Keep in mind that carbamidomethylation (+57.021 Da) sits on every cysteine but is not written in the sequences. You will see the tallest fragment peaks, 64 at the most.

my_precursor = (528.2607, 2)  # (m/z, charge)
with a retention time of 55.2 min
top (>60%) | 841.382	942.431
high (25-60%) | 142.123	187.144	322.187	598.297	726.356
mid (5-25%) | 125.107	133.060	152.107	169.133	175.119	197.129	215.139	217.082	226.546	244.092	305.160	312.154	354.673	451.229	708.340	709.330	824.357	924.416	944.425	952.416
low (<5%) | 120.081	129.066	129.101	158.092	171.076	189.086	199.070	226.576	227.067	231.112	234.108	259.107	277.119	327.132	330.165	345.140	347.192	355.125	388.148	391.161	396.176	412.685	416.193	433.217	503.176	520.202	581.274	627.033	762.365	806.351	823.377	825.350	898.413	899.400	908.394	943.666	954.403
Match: LTDQFEFR [near certain]
Mods: none
Molecular formula: C48H70N12O15
Backbone bonds with an ion: 7 of 7
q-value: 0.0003
Protein: Probable butyrate kinase (buk, H9UAE4)
Explained peaks:
175.119: y1
322.187: y2
451.229: y3
598.297: y4
726.356: y5
841.382: y6
942.431: y7
215.139: b2
330.165: b3
158.092: y1-NH3
305.160: y2-NH3
433.217: y3-H2O
581.274: y4-NH3
708.340: y5-H2O
709.330: y5-NH3
354.673: y5-H2O++
823.377: y6-H2O
824.357: y6-NH3
412.685: y6-NH3++
924.416: y7-H2O
197.129: b2-H2O
312.154: b3-H2O
187.144: a2
189.086: int TD-CO
199.070: int TD-H2O
217.082: int TD
244.092: int DQ
259.107: int FE-H2O
277.119: int FE
327.132: int TDQ-H2O
345.140: int TDQ
391.161: int DQF
520.202: int DQFE
120.081: immonium F

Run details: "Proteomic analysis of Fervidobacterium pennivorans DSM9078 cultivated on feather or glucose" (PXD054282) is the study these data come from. Sample organism: Fervidobacterium pennivorans DSM 9078. Sample details: strain: DSM 9078; genome: CP003260. The proteins had been digested by trypsin. For these measurements the instrument was Orbitrap Exploris 480.